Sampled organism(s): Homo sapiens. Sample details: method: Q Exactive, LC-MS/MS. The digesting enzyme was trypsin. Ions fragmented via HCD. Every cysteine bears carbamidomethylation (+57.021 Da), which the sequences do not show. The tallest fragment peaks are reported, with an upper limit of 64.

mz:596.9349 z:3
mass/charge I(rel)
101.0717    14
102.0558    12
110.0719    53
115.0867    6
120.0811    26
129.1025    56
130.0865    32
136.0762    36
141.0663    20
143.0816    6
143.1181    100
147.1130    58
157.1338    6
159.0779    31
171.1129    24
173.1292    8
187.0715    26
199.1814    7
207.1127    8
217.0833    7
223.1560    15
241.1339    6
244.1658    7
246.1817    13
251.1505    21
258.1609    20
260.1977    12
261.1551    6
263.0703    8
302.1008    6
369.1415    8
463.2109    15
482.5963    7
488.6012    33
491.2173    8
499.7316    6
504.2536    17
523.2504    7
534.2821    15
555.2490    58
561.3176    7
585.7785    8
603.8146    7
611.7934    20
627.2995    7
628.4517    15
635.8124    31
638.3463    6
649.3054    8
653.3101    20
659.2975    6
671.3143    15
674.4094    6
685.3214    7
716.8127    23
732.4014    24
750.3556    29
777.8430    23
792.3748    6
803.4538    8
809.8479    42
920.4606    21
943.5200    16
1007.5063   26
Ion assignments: 147.1130 [y1], 534.2821 [y4], 649.3054 [y5], 750.3556 [y6], 920.4606 [y8], 1007.5063 [y9], 504.2536 [y9^2], 585.7785 [y10^2], 659.2975 [y11^2], 716.8127 [y12^2], 809.8479 [y14^2], 171.1129 [b2], 129.1025 [y1-H2O], 130.0865 [y1-NH3], 627.2995 [y11-CH4SO^2], 777.8430 [y14-CH4SO^2], 143.1181 [a2], 302.1008 [int GED], 102.0558 [immonium E], 136.0762 [immonium Y]
Plausible peptides:
1) GLGEDM(+15.99)YSGITDCARK | almost certain
Modified residues: oxidation on M6
Precursor error: +0.6 ppm
Intensity explained: 45%
Bonds covered: 10 of 15
Source protein: Mitochondrial glutamate carrier 2 (SLC25A18, Q9H1K4)
Location: 255-270
Species: Homo sapiens
Precursor neutral mass: 1787.783 Da